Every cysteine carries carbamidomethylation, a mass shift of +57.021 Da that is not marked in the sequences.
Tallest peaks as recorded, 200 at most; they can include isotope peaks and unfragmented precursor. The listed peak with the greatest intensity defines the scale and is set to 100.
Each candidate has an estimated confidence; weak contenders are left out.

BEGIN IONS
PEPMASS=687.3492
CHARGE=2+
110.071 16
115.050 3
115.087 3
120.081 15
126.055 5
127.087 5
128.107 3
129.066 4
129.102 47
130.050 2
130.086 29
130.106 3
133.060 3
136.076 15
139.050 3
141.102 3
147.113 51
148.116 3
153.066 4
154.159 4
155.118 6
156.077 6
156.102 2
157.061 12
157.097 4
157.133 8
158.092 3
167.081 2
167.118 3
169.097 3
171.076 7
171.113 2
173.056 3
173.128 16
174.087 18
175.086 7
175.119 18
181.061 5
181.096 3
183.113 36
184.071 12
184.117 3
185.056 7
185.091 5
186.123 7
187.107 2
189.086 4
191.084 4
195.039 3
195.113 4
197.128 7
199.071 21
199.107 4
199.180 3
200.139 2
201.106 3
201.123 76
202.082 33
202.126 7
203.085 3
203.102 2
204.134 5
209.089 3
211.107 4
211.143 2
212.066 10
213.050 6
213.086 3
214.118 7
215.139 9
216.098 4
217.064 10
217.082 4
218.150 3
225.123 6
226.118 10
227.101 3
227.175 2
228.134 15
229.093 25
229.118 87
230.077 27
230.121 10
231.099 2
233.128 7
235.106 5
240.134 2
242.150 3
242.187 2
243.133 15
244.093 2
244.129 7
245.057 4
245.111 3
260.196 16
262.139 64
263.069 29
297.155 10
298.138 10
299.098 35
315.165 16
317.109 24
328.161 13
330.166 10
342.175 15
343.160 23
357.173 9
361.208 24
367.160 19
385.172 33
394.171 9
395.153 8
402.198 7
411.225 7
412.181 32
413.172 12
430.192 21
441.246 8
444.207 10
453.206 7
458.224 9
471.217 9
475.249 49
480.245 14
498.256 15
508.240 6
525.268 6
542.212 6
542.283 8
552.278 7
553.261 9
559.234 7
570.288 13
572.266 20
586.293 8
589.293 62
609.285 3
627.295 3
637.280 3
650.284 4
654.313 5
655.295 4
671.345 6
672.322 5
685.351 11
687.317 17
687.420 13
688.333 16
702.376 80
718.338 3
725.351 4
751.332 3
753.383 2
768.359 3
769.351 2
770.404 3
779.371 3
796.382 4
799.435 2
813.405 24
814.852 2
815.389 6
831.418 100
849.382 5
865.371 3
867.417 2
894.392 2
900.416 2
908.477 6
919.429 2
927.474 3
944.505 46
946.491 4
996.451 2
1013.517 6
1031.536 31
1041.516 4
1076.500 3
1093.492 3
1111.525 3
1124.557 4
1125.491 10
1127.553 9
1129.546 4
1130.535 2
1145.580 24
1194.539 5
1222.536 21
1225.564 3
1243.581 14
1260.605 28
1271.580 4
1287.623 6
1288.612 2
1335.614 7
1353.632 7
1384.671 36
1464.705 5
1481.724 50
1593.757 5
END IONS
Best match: IDNSLELNNVDK, probability 99%
PTMs: none | Molecular formula: C57H96N16O23 | Share of listed intensity explained: 58% | Bond coverage: 11 of 11 | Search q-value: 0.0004 | Order taken from the database: none
What each peak is:
mz,ion
831.418,y7
229.118,b2
702.376,y6
201.123,a2
262.139,y2
589.293,y5
147.113,y1
475.249,y4
129.102,y1-18
944.505,y8
299.098,internal-DNS-18
202.082,internal-NS
412.181,b4-18
1031.536,y9
130.086,y1-17
1260.605,y11
230.077,internal-DN
229.093,internal-NN
813.405,y7-18
1145.580,y10
361.208,y3
317.109,internal-DNS
343.160,b3
430.192,b4
572.266,y5-17
174.087,internal-NS-28
315.165,a3
243.133,internal-LE
342.175,internal-LNN
228.134,internal-LN
1243.581,y11-17
328.161,internal-NNV
184.071,internal-NS-18
685.351,y6-17
330.166,internal-SLE
230.121,b2 isotope
444.207,internal-NSLE
471.217,internal-ELNN
215.139,internal-LE-28
357.173,internal-ELN
458.224,y4-17
441.246,internal-LNNV
244.129,y2-18
186.123,internal-NV-28
402.198,a4
202.126,a2 isotope
214.118,internal-NV
225.123,internal-LE-18
525.268,b5-18
1013.517,y9-18
654.313,b6-18
672.322,b6
655.295,b6-17
211.107,b2-18
927.474,y8-17
203.085,internal-NS isotope
148.116,y1 isotope
130.106,y1-18 isotope
245.111,y2-17
200.139,internal-LN-28

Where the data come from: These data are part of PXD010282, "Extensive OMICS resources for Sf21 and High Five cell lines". The study covers Spodoptera frugiperda and Trichoplusia ni. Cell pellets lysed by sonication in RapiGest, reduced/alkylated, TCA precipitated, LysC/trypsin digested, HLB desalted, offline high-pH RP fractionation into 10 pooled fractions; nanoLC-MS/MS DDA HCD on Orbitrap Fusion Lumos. Recorded for this sample: strain: Sf21; material: cells; extract: tryptic peptides, high pH reversed-phase prefractionated; method: MaxQuant Andromeda peak list, HCD FTMS. Enzymatic digestion was performed using trypsin. Fragment peaks have been charge-reduced to 1+ wherever their charge could be determined.